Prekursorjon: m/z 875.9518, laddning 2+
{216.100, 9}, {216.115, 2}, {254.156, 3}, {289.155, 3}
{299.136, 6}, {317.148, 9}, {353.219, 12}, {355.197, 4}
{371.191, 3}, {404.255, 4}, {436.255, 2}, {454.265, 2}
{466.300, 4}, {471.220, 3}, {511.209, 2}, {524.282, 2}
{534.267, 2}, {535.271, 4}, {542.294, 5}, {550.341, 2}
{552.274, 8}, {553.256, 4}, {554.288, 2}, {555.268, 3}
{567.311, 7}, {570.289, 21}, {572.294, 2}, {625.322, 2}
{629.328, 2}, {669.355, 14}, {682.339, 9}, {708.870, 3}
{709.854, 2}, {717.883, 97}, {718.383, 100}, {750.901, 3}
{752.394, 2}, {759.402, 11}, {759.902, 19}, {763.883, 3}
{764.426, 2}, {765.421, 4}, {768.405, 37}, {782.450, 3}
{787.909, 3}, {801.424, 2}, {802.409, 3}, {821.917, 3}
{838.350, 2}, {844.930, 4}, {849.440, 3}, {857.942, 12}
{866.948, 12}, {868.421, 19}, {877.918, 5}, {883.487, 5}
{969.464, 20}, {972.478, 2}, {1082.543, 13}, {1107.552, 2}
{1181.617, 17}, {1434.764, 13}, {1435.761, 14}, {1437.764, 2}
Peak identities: y4 404.255, y5 567.311, y6 682.339, y7 868.421, y8 969.464, y9 1082.543, y10 1181.617, y13 1434.764, y13²⁺ 717.883, y14²⁺ 768.405, b2 216.100, b3 317.148, b5 471.220, b6 570.289, b7 669.355, b8 782.450, b9 883.487, y13-H2O²⁺ 708.870, y14-H2O²⁺ 759.402, y14-NH3²⁺ 759.902, b3-H2O 299.136, b6-H2O 552.274, b6-NH3 553.256, b8-H2O 764.426, b8-NH3 765.421, a3 289.155, a6 542.294, parent-H2O²⁺ 866.948, internal PGVV 353.219, internal TPGV 355.197, internal PGVVL 466.300, y13²⁺ 13C 718.383, y13 13C 1435.761
Interpretation: NTTPGVVLTWDYVTGK, 99%
Precursor error: -2.7 ppm
Bond coverage: 10 of 15
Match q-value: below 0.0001
Observed mass: 1749.889 Da
Residues the ladder does not order: N1-T2, P4-G5, V13-K16

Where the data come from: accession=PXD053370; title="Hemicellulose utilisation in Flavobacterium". Species: Flavobacterium sp. F52. Recorded for this sample: strain: DSM2064 (UW101); material: whole cells; medium: minimal A medium with xyloglucan. The proteins were cleaved with trypsin. Mass spectrometer: Orbitrap Fusion.